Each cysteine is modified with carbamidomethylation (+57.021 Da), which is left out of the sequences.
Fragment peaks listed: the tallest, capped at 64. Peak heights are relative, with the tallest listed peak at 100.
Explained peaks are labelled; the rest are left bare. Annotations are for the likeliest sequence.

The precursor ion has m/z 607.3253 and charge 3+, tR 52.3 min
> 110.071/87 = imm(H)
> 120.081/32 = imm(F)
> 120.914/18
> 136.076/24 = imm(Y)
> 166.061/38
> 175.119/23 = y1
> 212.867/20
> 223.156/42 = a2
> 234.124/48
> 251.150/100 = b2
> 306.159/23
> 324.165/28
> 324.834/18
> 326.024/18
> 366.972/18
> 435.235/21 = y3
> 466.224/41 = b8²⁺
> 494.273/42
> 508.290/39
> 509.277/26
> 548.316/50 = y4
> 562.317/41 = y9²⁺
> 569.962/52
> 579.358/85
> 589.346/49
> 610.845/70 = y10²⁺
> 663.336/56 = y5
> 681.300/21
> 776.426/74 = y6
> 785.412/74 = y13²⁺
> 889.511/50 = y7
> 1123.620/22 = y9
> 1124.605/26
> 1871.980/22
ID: LHFDSPPHLLDIYPR
Probability: 90%
Mods: none; Taxon: Homo sapiens; Precursor neutral mass: 1818.954 Da

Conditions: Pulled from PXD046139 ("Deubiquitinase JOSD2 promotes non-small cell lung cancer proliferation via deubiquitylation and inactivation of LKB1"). The analysed material came from Homo sapiens. Protease used: trypsin. These are HCD spectra acquired on Q Exactive Plus.